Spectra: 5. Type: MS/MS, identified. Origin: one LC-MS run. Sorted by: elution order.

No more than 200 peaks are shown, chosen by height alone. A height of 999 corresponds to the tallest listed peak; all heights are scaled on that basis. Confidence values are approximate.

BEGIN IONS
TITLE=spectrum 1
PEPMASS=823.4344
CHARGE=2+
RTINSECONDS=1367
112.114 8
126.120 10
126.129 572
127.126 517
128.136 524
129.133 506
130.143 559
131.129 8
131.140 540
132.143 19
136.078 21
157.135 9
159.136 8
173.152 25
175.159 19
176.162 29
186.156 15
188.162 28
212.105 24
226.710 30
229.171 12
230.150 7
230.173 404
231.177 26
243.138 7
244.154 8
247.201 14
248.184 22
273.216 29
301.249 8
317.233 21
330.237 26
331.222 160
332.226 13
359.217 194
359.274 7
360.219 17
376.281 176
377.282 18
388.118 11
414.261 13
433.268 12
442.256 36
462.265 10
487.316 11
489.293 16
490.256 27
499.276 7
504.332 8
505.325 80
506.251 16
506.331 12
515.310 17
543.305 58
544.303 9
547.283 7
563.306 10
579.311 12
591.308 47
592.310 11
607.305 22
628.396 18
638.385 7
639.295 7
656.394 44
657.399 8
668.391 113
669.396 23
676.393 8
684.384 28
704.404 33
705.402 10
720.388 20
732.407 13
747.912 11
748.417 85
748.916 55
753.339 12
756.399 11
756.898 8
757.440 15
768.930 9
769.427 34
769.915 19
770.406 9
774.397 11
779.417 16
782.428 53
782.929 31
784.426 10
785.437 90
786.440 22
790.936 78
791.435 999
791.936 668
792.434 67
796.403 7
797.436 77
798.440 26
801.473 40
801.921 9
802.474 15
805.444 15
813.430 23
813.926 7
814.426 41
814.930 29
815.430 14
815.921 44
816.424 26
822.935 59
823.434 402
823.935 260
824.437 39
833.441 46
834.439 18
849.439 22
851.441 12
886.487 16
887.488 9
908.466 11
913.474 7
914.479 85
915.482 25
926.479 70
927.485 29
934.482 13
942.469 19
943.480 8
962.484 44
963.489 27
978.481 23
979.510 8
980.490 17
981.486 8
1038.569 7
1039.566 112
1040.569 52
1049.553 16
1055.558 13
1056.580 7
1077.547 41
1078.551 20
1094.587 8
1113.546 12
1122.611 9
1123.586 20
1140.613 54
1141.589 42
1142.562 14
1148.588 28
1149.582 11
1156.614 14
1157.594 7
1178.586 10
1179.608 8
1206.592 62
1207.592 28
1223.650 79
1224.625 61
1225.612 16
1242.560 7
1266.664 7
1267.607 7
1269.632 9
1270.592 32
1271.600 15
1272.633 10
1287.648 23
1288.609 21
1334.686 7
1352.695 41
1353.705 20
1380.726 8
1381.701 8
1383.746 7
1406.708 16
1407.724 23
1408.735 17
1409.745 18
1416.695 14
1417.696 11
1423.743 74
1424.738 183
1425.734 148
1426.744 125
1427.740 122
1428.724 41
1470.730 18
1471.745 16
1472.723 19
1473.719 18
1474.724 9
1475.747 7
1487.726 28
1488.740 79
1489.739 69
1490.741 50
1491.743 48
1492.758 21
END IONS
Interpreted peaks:
y1 376.281
y2 505.325
y3 668.391
y4 797.436
y5 926.479
y6 1039.566
y7 1140.613
y8 1287.648
b1 359.217
b2 506.251
b3 607.305
b4 720.388
b5 849.439
b6 978.481
b8 1270.592
y2-18 487.316
y4-18 779.417
y5-18 908.466
y7-18 1122.611
y7-17 1123.586
y8-64 1223.650
y8-18 1269.632
b2-64 442.256
b3-64 543.305
b4-64 656.394
b5-64 785.437
b6-64 914.479
b7-64 1077.547
b8-64 1206.592
a1 331.222
a3 579.311
p-64^2+ 791.435
p-18^2+ 814.426
p^2+ 823.434
immonium Y 136.078
whole tag 230.173
reporter 126.120
reporter 126.129
reporter 127.126
reporter 128.136
reporter 129.133
reporter 130.143
reporter 131.140
reporter isotope 132.143
whole tag isotope 231.177
a1 isotope 332.226
b1 isotope 360.219
y1 isotope 377.282
y2 isotope 506.331
b3-64 isotope 544.303
b4-64 isotope 657.399
y3 isotope 669.396
b5-64 isotope 786.440
p-64^2+ isotope 791.936
p-64^2+ 2nd isotope 792.434
y4 isotope 798.440
p-18^2+ isotope 814.930
p-18^2+ 2nd isotope 815.430
p^2+ isotope 823.935
p^2+ 2nd isotope 824.437
b6-64 isotope 915.482
y5 isotope 927.485
y6 isotope 1040.569
b7-64 isotope 1078.551
b8-64 isotope 1207.592
b8 isotope 1271.600
Peptide: [TMT6plex]-EM[Oxidation]TLEEYEK[TMT6plex]
Assignment confidence: confident
Alternative assignments: nothing close

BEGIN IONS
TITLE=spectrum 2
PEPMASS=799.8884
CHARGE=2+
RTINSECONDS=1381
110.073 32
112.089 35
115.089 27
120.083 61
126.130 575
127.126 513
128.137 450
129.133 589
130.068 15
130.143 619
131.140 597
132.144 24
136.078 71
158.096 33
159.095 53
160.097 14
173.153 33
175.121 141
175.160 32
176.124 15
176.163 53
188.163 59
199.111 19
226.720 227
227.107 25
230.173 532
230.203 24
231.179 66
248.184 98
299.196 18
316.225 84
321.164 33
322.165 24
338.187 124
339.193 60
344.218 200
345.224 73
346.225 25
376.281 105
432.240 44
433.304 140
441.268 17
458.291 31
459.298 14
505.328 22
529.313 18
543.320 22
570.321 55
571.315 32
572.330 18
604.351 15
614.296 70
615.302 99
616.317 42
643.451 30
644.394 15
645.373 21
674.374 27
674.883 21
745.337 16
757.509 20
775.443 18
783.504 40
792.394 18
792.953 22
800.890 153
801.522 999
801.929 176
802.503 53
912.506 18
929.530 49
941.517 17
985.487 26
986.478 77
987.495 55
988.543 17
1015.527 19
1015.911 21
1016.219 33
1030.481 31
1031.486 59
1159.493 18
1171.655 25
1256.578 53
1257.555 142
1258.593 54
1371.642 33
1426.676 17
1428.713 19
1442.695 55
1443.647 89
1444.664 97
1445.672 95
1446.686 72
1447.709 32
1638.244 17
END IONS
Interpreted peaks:
y1 175.121
y2 338.187
y4 614.296
b1 344.218
b2 441.268
b3 570.321
b6 985.487
y1-17 158.096
y2-17 321.164
a1 316.225
immonium R-17 112.089
immonium F 120.083
immonium Y 136.078
immonium W 159.095
whole tag 230.173
reporter 126.130
reporter 127.126
reporter 128.137
reporter 129.133
reporter 130.143
reporter 131.140
reporter isotope 132.144
immonium W isotope 160.097
y1 isotope 176.124
whole tag isotope 231.179
y2 isotope 339.193
b1 isotope 345.224
b1 2nd isotope 346.225
b3 isotope 571.315
Peptide: [TMT6plex]-NPEWNDFEYR
Assignment confidence: confident
Alternative assignments: nothing close

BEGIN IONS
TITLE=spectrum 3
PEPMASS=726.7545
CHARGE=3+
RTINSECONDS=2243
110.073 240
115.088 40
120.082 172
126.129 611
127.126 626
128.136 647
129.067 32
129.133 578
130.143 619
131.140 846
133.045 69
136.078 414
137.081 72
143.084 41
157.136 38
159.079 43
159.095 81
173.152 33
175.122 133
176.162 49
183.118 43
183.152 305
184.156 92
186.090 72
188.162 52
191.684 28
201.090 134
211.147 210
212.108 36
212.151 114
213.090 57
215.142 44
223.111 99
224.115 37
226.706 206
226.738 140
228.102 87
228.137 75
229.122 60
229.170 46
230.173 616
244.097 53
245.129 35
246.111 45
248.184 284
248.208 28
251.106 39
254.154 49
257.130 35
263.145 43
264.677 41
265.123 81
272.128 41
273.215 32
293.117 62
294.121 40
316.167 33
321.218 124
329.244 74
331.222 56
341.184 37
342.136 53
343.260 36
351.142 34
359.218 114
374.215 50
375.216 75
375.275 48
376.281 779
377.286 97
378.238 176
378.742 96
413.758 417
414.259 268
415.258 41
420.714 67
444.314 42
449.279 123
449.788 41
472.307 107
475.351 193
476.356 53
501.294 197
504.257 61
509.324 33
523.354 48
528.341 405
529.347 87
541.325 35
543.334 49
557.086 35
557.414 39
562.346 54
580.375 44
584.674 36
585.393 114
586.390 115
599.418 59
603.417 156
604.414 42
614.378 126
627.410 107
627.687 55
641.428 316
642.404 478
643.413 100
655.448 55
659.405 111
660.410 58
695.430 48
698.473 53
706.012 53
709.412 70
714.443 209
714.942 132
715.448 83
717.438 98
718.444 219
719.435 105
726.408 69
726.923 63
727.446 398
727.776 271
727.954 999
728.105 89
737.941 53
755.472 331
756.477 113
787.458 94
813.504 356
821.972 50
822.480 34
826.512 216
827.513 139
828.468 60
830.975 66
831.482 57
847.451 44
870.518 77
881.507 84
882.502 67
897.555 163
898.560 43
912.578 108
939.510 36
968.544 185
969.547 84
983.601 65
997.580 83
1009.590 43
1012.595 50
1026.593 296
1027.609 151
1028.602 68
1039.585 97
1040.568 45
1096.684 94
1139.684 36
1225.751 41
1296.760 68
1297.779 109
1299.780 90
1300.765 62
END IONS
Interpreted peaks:
y1 376.281
y2 475.351
y3 603.417
y4 718.444
y5 881.507
y6 968.544
y7 1039.585
b3 528.341
b4 641.428
b5 755.472
b6 826.512
b7 897.555
b8 1026.593
b9 1139.684
y3-18 585.393
y3-17 586.390
internal-NAA 257.130
internal-AAE 272.128
immonium Y 136.078
whole tag 230.173
reporter 126.129
reporter 127.126
reporter 128.136
reporter 129.133
reporter 130.143
reporter 131.140
immonium Y isotope 137.081
y1 isotope 377.286
y2 isotope 476.356
b3 isotope 529.347
y3 isotope 604.414
y4 isotope 719.435
b5 isotope 756.477
b6 isotope 827.513
y5 isotope 882.502
b7 isotope 898.560
y6 isotope 969.547
b8 isotope 1027.609
b8 2nd isotope 1028.602
Peptide: [TMT6plex]-NAIINAAELASYDQVK[TMT6plex]
Assignment confidence: confident
Alternative assignments: nothing close

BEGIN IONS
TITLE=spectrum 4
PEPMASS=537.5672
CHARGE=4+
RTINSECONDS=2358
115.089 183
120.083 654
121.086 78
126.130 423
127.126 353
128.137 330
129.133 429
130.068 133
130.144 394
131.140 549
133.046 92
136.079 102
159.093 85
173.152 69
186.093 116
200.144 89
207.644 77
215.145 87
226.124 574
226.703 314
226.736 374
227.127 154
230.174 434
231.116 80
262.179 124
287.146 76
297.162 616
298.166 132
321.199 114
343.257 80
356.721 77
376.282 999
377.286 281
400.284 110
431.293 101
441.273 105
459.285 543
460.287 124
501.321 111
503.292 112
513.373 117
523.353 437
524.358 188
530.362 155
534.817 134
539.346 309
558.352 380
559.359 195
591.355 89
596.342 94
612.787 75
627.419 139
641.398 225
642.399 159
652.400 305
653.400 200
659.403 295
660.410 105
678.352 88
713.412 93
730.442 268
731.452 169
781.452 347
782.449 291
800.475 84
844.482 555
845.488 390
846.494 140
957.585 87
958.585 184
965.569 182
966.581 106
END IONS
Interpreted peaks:
y1 376.282
y2 523.353
y2^2+ 262.179
y3 652.400
y4 781.452
y6 965.569
b3 459.285
b4 558.352
b5 659.403
b6 730.442
b7 844.482
b8 957.585
b3-18 441.273
b5-18 641.398
a3 431.293
a4 530.362
internal-AN 186.093
internal-PQ 226.124
internal-PQA 297.162
immonium F 120.083
whole tag 230.174
reporter 126.130
reporter 127.126
reporter 128.137
reporter 129.133
reporter 130.144
reporter 131.140
immonium F isotope 121.086
internal-PQ isotope 227.127
internal-PQA isotope 298.166
y1 isotope 377.286
b3 isotope 460.287
y2 isotope 524.358
b4 isotope 559.359
b5-18 isotope 642.399
y3 isotope 653.400
b5 isotope 660.410
b6 isotope 731.452
y4 isotope 782.449
b7 isotope 845.488
b7 2nd isotope 846.494
y6 isotope 966.581
Peptide: [TMT6plex]-AGTVTANIPQAIEEFK[TMT6plex]
Assignment confidence: confident
Alternative assignments: nothing close

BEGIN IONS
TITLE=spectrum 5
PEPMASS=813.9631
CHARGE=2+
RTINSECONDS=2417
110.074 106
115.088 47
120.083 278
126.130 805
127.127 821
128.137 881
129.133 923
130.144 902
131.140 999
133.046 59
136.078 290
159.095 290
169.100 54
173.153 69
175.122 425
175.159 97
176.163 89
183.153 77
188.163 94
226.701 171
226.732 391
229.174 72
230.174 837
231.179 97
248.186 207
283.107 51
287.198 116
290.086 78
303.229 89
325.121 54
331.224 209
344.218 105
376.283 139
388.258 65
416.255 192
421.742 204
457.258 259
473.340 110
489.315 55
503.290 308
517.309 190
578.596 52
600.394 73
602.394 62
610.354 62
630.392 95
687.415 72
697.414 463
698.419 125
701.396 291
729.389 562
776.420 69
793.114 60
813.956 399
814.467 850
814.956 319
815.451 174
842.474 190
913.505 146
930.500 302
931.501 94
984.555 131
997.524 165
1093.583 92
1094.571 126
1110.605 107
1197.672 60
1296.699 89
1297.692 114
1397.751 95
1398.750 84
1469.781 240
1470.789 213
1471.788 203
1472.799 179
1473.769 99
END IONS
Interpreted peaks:
y1 175.122
y5 697.414
y8 997.524
y9 1110.605
y10 1296.699
b1 331.224
b2 517.309
b3 630.392
b4 687.415
b6 930.500
b7 1093.583
a1 303.229
a2 489.315
a3 602.394
p^2+ 813.956
immonium F 120.083
immonium Y 136.078
immonium W 159.095
whole tag 230.174
reporter 126.130
reporter 127.127
reporter 128.137
reporter 129.133
reporter 130.144
reporter 131.140
whole tag isotope 231.179
y5 isotope 698.419
b6 isotope 931.501
y10 isotope 1297.692
Peptide: [TMT6plex]-TWLGQDYLFVR
Assignment confidence: confident
Alternative assignments: nothing close

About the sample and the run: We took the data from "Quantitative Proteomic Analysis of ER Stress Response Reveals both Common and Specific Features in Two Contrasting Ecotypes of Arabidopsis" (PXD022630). The sample was taken from Arabidopsis thaliana. The sample: material: whole seedlings. Proteins were cut into peptides with trypsin. Spectra were acquired by HCD fragmentation; the instrument was Q Exactive.